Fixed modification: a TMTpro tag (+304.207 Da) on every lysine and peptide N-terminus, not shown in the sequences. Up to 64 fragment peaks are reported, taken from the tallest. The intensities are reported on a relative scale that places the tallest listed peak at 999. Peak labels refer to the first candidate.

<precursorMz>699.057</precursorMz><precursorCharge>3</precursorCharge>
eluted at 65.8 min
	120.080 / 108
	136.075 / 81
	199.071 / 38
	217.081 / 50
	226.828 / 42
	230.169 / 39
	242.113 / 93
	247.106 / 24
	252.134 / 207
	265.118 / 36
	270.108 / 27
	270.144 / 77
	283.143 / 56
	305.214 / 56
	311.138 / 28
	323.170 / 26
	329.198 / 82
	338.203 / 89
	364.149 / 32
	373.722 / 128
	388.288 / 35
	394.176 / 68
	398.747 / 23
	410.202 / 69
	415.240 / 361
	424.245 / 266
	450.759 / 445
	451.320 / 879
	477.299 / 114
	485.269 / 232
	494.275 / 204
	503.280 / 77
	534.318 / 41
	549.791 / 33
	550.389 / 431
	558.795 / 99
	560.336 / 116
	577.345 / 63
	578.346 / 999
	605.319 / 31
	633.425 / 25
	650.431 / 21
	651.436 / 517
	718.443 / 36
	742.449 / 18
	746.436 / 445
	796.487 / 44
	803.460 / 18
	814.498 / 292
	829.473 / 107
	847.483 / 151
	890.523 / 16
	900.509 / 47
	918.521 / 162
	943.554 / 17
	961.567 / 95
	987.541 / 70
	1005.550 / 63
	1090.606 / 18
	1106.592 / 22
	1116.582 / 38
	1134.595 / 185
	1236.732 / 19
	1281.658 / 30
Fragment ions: y1 451.320, y2 550.389, y3 651.436, y4 814.498, y5 961.567, y6 1090.606, b2 477.299, b3 578.346, b5 746.436, b6 847.483, b7 918.521, b8 1005.550, b9 1134.595, b10 1281.658, y3-H2O 633.425, y4-H2O 796.487, y4-H2O++ 398.747, y5-H2O 943.554, b3-H2O 560.336, b6-H2O 829.473, b7-H2O 900.509, b8-H2O 987.541, b9-H2O 1116.582, a5 718.443, a7 890.523, internal SQ(+0.98)-H2O 199.071, internal SQ(+0.98) 217.081, internal YT-H2O 247.106, internal ATP-H2O 252.134, internal YT 265.118, internal ATP 270.144, internal FY-CO 283.143, internal FY 311.138, internal SQ(+0.98)F 364.149, imm. F 120.080, imm. Y 136.075, intact tag 305.214
Hits:
1) TATPATASQ(+0.98)FYTVK | 99%
Modifications: deamidation on Q9
Formula: C83[13C]14H153N17[15N]4O29
Bond coverage: 11 of 13
Measured neutral mass: 2094.149 Da

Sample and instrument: Protein cleavage by trypsin. The mass spectrometer used for acquisition was Orbitrap Fusion Lumos.